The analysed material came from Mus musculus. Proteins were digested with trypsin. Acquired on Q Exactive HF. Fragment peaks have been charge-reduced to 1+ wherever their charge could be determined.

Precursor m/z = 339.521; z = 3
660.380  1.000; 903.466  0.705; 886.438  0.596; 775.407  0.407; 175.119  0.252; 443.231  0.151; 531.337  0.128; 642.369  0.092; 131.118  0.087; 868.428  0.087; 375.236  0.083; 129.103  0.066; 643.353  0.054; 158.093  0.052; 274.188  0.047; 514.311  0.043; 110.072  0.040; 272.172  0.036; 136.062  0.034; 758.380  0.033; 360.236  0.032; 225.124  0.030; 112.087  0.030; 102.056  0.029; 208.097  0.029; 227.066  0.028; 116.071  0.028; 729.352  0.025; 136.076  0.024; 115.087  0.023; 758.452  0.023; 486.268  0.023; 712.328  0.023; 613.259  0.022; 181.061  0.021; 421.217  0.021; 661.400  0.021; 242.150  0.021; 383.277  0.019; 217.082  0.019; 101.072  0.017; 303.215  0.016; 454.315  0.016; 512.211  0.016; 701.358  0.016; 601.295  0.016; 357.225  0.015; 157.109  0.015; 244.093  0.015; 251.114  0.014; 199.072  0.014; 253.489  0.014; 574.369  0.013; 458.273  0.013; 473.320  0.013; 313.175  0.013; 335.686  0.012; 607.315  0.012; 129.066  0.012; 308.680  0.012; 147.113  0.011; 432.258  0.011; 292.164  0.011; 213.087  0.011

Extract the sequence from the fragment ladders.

Neutral mass 1015.541 Da (precursor m/z 339.521, 3+).

From a start of water plus a proton (19.018), the y ions read from the C-terminal end:
y1 175.119: +156.101 = R
y2 274.188: +99.069 = V
y3 375.236: +101.048 = T
y4 531.337: +156.101 = R
y5 660.380: +129.043 = E
y6 775.407: +115.027 = D
y7 903.466: +128.059 = Q
Gap from the last y ion to MH+: 113.08 = L/I

Calculated mass 1015.541 Da; matched peptide LQDERTVR. The mass differences alone cannot distinguish L from I.

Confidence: very strong
What each peak is:
- immonium Q, 101.07
- immonium E, 102.06
- immonium R-NH3, 112.09
- y1-H2O, 157.11
- y1-NH3, 158.09
- y1, 175.12
- b2-NH3, 225.12
- b2, 242.15
- int(QD), 244.09
- y2, 274.19
- y3-H2O, 357.23
- y3, 375.24
- y7-H2O++, 443.23
- int(ERTV), 486.27
- y4-NH3, 514.31
- y4, 531.34
- y5-H2O, 642.37
- y5-NH3, 643.35
- y5, 660.38
- y6-NH3, 758.38
- y6, 775.41
- y7-NH3, 886.44
- y7, 903.47